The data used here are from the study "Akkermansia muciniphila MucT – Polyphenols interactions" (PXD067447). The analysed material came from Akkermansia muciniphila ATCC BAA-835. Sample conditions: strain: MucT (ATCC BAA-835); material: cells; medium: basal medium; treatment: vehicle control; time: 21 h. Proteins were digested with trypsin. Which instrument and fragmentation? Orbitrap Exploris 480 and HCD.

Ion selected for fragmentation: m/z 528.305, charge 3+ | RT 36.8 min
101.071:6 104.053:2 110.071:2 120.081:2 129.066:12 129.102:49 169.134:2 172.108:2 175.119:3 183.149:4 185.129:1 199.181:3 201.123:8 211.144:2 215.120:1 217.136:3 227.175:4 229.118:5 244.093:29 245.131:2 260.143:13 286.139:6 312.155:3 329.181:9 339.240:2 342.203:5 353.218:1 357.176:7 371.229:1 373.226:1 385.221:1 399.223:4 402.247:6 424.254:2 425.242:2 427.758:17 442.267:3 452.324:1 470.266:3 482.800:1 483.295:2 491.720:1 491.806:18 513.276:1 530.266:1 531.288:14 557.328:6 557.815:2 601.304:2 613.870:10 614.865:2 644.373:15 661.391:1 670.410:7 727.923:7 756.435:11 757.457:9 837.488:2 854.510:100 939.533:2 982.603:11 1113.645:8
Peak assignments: 175.119 y1, 402.247 y3, 531.288 y4, 644.373 y5, 757.457 y6, 854.510 y7, 427.758 y7^2, 982.603 y8, 491.806 y8^2, 1113.645 y9, 557.328 y9^2, 613.870 y10^2, 670.410 y11^2, 727.923 y12^2, 756.435 y13^2, 129.066 b2, 244.093 b3, 357.176 b4, 470.266 b5, 601.304 b6, 939.533 b9, 385.221 y3-NH3, 513.276 y4-H2O, 837.488 y7-NH3, 482.800 y8-H2O^2, 483.295 y8-NH3^2, 101.071 a2, 329.181 a4, 442.267 a5, 183.149 PL-CO internal, 199.181 LL-CO internal, 201.123 DL-CO internal, 211.144 PL internal, 217.136 LM-CO internal, 227.175 LL internal, 229.118 DL internal, 245.131 LM internal, 260.143 MK internal, 286.139 GDL internal, 339.240 KPL internal, 342.203 DLL internal, 373.226 LMK internal, 399.223 GDLL internal, 452.324 KPLL internal, 104.053 Imm-M
Proposed peptides:
1. AGDLLMKPLLENLR (confidence 99%)
Matched intensity: 84%; Bond coverage: 12 of 13; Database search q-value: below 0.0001; Protein match: ROK family protein (Amuc_1094, B2UR35); Species: Akkermansia muciniphila; Neutral mass: 1581.893 Da; Order not shown by the fragments: N12-L13